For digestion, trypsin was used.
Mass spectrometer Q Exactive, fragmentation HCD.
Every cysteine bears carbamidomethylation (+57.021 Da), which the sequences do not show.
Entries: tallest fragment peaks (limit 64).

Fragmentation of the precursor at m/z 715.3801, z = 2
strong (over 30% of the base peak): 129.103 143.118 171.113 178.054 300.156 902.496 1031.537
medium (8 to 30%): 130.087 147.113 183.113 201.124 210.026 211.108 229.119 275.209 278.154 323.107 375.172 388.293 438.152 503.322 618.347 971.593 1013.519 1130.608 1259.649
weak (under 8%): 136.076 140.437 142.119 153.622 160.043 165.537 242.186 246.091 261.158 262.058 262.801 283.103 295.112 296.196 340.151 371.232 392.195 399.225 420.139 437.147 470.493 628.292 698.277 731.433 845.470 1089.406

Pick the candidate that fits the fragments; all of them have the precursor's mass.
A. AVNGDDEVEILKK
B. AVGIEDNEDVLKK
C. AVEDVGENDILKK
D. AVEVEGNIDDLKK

D. The b and y ion matches total 5 for A, 7 for B, 7 for C and 14 for D.

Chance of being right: 99%
Labelled peaks: 129.103 y1-H2O; 130.087 y1-NH3; 143.118 a2; 147.113 y1; 171.113 b2; 201.124 int. VE-CO; 211.108 int. VE-H2O; 229.119 int. VE; 242.186 int. LK; 275.209 y2; 300.156 b3; 371.232 a4; 388.293 y3; 399.225 b4; 503.322 y4; 618.347 y5; 731.433 y6; 845.470 y7; 902.496 y8; 1013.519 y9-H2O; 1031.537 y9; 1130.608 y10; 1259.649 y11